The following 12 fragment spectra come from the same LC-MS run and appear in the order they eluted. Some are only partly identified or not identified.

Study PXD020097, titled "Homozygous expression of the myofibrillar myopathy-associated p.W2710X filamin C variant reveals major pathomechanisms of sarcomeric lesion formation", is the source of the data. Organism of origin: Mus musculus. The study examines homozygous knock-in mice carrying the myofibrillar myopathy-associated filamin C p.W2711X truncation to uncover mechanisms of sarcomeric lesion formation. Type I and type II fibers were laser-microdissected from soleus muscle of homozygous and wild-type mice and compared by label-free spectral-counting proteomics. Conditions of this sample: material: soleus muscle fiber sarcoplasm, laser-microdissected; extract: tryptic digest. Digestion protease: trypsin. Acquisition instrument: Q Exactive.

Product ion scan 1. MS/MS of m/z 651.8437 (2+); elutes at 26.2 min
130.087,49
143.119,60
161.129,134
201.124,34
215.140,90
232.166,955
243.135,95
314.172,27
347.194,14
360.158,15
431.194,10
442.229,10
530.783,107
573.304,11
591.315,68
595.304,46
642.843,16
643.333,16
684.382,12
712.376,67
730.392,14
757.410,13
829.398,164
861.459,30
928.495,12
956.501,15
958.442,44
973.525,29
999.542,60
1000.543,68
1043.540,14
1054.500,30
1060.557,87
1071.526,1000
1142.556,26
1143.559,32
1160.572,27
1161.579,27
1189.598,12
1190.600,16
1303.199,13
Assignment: no reliable match
Measured neutral mass: 1301.673 Da

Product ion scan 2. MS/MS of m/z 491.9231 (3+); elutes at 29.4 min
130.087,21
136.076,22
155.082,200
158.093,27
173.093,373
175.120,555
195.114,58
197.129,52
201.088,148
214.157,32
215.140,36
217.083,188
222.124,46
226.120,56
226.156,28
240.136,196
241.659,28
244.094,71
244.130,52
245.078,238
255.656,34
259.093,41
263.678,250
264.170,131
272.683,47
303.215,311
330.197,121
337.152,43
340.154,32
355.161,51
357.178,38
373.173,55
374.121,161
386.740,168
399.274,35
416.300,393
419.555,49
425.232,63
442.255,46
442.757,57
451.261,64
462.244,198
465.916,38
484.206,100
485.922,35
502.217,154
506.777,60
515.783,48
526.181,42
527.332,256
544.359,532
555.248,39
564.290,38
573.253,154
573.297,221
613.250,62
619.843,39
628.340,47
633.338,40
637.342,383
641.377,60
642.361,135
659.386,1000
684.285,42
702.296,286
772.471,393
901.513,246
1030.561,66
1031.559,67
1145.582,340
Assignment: EAKDT(fo)LKDAEGLR
How sure: low, 40%
Not ruled out: another sequence or form - low, 60%
Measured neutral mass: 1472.747 Da
Fragment matches: y1-NH3+ 158.093 | a2+ 173.093 | y1+ 175.120 | b2+ 201.088 | int KDT(fo)-H2O 355.161 | int KDT(fo) 373.173 | y11+++ 425.232 | y8-H2O++ 442.255 | y8++ 451.261 | precursor-H2O+++ 485.922 | y9-H2O++ 506.777 | y9++ 515.783 | b5-H2O+ 555.248 | y10-H2O++ 564.290 | b5+ 573.253 | y10++ 573.297 | y11-H2O++ 628.340 | y11++ 637.342 | y8+ 901.513 | y9+ 1030.561 | y9+ isotope 1031.559 | y10+ 1145.582

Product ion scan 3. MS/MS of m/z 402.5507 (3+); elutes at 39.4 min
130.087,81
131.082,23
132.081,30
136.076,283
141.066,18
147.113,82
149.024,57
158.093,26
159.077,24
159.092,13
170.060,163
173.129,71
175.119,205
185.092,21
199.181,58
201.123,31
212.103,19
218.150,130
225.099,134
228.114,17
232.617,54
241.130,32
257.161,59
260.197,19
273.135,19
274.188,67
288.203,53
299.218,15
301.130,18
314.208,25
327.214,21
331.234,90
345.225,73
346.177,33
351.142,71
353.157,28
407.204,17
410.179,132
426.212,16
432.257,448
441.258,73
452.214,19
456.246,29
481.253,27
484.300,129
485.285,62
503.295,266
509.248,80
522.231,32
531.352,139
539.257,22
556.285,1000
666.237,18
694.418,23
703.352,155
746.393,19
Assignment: (cam)-RLNDFASAVR
How sure: moderate, 70%
Not ruled out: another sequence or form - very low, 30%
Measured neutral mass: 1204.630 Da
Fragment matches: int AS-CO 131.082 | int AS-H2O 141.066 | y1-NH3+ 158.093 | int AS 159.077 | y1+ 175.119 | y2-NH3+ 257.161 | y2+ 274.188 | a2+ 299.218 | b2+ 327.214 | y3+ 345.225 | y4+ 432.257 | b3+ 441.258 | y5-H2O+ 485.285 | y5+ 503.295 | b4-NH3+ 539.257 | b4+ 556.285 | b5+ 703.352

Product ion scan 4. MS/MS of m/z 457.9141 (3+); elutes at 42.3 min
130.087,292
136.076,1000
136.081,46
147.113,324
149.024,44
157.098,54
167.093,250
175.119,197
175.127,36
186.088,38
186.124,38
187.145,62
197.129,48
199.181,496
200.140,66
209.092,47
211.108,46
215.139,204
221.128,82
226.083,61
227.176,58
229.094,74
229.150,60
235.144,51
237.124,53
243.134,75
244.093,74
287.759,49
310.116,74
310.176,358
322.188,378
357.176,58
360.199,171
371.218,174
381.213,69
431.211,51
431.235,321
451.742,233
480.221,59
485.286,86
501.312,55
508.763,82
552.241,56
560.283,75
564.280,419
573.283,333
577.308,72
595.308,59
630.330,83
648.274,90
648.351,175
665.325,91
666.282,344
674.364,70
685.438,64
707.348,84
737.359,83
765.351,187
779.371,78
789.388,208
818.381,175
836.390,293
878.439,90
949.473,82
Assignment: IIENLH(cam)DVAYK
How sure: moderate, 75%
Not ruled out: another sequence or form - very low, 25%
Measured neutral mass: 1370.720 Da
Fragment matches: y1-NH3+ 130.087 | Imm-Y 136.076 | y1+ 147.113 | a2+ 199.181 | int IE-CO 215.139 | int EN-H2O 226.083 | b2+ 227.176 | int IE 243.134 | int EN 244.093 | int H(cam)D 310.116 | y2+ 310.176 | int IEN 357.176 | y3+ 381.213 | y7++ 451.742 | int H(cam)DVA 480.221 | y8++ 508.763 | y9-H2O++ 564.280 | y9++ 573.283 | y5+ 595.308 | y6+ 789.388

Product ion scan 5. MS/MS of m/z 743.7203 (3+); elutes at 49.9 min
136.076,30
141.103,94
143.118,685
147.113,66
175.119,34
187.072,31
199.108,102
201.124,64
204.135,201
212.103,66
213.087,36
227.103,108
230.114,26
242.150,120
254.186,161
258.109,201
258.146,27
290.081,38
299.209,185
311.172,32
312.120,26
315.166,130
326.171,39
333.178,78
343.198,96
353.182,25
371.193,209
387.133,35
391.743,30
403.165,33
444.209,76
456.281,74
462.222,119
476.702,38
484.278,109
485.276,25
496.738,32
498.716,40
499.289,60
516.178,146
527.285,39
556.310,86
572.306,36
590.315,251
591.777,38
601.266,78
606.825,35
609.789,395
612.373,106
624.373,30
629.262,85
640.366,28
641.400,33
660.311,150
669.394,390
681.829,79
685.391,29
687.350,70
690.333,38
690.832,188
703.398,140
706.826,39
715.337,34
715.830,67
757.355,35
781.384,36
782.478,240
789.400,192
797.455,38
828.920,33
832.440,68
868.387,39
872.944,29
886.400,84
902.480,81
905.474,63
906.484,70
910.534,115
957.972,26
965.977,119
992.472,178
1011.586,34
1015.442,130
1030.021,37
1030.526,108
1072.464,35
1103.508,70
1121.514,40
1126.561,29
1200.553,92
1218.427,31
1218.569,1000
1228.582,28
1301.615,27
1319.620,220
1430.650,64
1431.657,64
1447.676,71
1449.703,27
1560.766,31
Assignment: (cam)-LKGEALLQTPEC(cam)EIKEEGK
How sure: high, 85%
Not ruled out: another sequence or form - very low, 15%
Chemical formula: C95H161N25O34S; Calculated mass: 2228.1358 Da; Matched intensity: 75%; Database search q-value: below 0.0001; Measured neutral mass: 2228.139 Da; Order not shown by the fragments: G3-E4
Fragment matches: b2-H2O++ 141.103 | a1+ 143.118 | y1+ 147.113 | int GE 187.072 | int TP 199.108 | y2+ 204.135 | int QT-H2O 212.103 | int PE 227.103 | int QT 230.114 | int LQ 242.150 | int GEA 258.109 | int KE 258.146 | int EC(cam) 290.081 | b2+ 299.209 | y3-H2O+ 315.166 | y3+ 333.178 | y6-H2O++ 343.198 | int GEAL 371.193 | int PEC(cam) 387.133 | b7++ 391.743 | int C(cam)EI 403.165 | y4-H2O+ 444.209 | int LLQT 456.281 | y4+ 462.222 | b4+ 485.276 | y8++ 496.738 | int PEC(cam)E 516.178 | b5+ 556.310 | y5-H2O+ 572.306 | y5+ 590.315 | y10++ 609.789 | int PEC(cam)EI 629.262 | a6+ 641.400 | y11++ 660.311 | b6+ 669.394 | y6-H2O+ 685.391 | y6+ 703.398 | y12-H2O++ 715.337 | y12-NH3++ 715.830 | int PEC(cam)EIK 757.355 | b7+ 782.478 | y14-NH3++ 828.920 | y7+ 832.440 | y15++ 872.944 | b8+ 910.534 | y17++ 965.977 | y8+ 992.472 | b9+ 1011.586 | y18++ 1030.021 | y9-H2O+ 1103.508 | y9+ 1121.514 | y10-H2O+ 1200.553 | y10+ 1218.569 | y11-H2O+ 1301.615 | y11+ 1319.620 | y12-NH3+ 1430.650 | y12-NH3+ isotope 1431.657 | y12+ 1447.676 | y13+ 1560.766

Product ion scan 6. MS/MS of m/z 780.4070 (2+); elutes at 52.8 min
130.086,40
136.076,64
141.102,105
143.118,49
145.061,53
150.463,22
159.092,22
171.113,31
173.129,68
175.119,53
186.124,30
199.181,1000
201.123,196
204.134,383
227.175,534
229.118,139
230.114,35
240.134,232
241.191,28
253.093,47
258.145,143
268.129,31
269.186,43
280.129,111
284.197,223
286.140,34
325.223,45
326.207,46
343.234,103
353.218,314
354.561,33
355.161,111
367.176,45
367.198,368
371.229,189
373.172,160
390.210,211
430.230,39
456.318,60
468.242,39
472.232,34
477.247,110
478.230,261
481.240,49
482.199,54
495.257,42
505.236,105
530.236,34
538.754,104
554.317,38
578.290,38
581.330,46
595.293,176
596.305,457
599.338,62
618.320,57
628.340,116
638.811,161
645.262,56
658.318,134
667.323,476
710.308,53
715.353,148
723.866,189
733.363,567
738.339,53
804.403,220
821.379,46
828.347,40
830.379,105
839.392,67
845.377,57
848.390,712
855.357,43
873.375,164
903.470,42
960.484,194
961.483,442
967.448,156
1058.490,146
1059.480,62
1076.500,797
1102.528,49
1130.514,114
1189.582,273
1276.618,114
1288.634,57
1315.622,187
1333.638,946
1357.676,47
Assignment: unknown
Measured neutral mass: 1558.799 Da

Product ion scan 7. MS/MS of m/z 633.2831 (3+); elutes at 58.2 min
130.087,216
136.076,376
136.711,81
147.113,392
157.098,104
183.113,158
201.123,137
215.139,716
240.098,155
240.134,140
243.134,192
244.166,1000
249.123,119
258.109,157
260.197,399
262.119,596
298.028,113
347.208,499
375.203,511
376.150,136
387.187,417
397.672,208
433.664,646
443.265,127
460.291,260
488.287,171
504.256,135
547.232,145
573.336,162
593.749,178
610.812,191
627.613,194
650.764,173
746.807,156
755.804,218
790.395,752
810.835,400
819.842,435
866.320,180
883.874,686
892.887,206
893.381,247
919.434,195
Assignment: LEQQVDDLEGSLEQEK, carrying a calcium ion in place of two protons (+37.947 Da) at an undetermined site
How sure: low, 40%
Not ruled out: another sequence or form - low, 60%
Measured neutral mass: 1896.827 Da
Fragment matches: y1-NH3+ 130.087 | y1+ 147.113 | a2+ 215.139 | b2+ 243.134 | y3-NH3+ 387.187 | precursor-NH3+++ 627.613 | y11++ 650.764 | y7+ 790.395 | y14-NH3++ 819.842 | b7+ 866.320 | y15-H2O++ 883.874 | y8+ 919.434

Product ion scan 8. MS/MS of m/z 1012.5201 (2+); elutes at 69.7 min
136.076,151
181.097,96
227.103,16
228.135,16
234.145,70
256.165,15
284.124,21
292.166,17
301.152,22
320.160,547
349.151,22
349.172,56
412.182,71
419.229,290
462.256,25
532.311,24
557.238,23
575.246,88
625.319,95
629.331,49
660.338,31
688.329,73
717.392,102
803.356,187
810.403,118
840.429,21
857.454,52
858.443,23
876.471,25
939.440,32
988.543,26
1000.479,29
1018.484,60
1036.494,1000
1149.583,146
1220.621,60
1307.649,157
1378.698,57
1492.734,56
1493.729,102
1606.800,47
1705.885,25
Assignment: YK(fo)VLNASAIPEGQYIDSK
How sure: high, 90%
Not ruled out: none
Chemical formula: C91H142N22O30; Calculated mass: 2023.0262 Da; Matched intensity: 85%; Measured neutral mass: 2023.026 Da; Order not shown by the fragments: Y1-K2, G12-Q13, S17-K18
Fragment matches: Imm-Y 136.076 | int PE 227.103 | int LN 228.135 | y2+ 234.145 | int K(fo)V 256.165 | int PEG 284.124 | a2+ 292.166 | b2+ 320.160 | int GQY 349.151 | y3+ 349.172 | int PEGQ 412.182 | b3+ 419.229 | y4+ 462.256 | b4+ 532.311 | int PEGQY 575.246 | y5+ 625.319 | b5-NH3+ 629.331 | int PEGQYI 688.329 | b6+ 717.392 | y7+ 810.403 | b8-H2O+ 857.454 | b8-NH3+ 858.443 | y8+ 939.440 | b9+ 988.543 | y9-H2O+ 1018.484 | y9+ 1036.494 | y10+ 1149.583 | y11+ 1220.621 | y12+ 1307.649 | y13+ 1378.698 | y14+ 1492.734

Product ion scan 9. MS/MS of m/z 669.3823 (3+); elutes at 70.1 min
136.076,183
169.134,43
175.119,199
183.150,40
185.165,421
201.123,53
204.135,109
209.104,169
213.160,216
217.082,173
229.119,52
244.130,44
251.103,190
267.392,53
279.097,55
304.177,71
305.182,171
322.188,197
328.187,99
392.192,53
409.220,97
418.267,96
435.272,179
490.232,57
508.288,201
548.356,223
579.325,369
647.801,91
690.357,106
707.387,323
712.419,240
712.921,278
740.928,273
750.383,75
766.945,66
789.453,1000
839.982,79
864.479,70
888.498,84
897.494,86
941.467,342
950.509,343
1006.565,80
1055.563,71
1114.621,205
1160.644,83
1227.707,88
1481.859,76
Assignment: unidentified
Measured neutral mass: 2005.125 Da

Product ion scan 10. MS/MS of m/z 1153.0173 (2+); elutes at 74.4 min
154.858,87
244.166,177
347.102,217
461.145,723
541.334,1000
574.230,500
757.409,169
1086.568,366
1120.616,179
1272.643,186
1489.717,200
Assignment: (cam)-C(cam)ENLGGESEWSEISEPVTPK
How sure: low, 40%
Not ruled out: another sequence or form - low, 60%
Measured neutral mass: 2304.020 Da
Fragment matches: y2+ 244.166 | b2+ 347.102 | b3+ 461.145 | y5+ 541.334 | b4+ 574.230 | y7+ 757.409 | y10+ 1086.568 | y11+ 1272.643

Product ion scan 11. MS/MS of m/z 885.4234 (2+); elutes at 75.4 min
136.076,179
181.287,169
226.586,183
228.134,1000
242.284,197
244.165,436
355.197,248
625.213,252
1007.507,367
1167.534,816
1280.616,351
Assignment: LNFDLC(cam)K(fo)ETTFEPK
How sure: very low, 30%
Not ruled out: another sequence or form - moderate, 70%
Measured neutral mass: 1768.832 Da
Fragment matches: b2+ 228.134 | y2+ 244.165 | y3-H2O+ 355.197 | y8+ 1007.507 | y9+ 1167.534 | y10+ 1280.616

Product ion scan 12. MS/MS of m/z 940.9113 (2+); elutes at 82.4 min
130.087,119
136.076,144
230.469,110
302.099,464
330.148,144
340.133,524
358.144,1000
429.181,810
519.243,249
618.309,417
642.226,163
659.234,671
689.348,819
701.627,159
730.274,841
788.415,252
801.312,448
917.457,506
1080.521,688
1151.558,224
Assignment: C(pyrocam)TLADDAAYEVAVQDEK
How sure: moderate, 70%
Not ruled out: another sequence or form - very low, 30%
Measured neutral mass: 1879.808 Da
Fragment matches: y1-NH3+ 130.087 | Imm-Y 136.076 | int ADD 302.099 | a3+ 330.148 | b3-H2O+ 340.133 | b3+ 358.144 | b4+ 429.181 | y4+ 519.243 | y5+ 618.309 | b6+ 659.234 | y6+ 689.348 | b7+ 730.274 | y7+ 788.415 | b8+ 801.312 | y8+ 917.457 | y9+ 1080.521 | y10+ 1151.558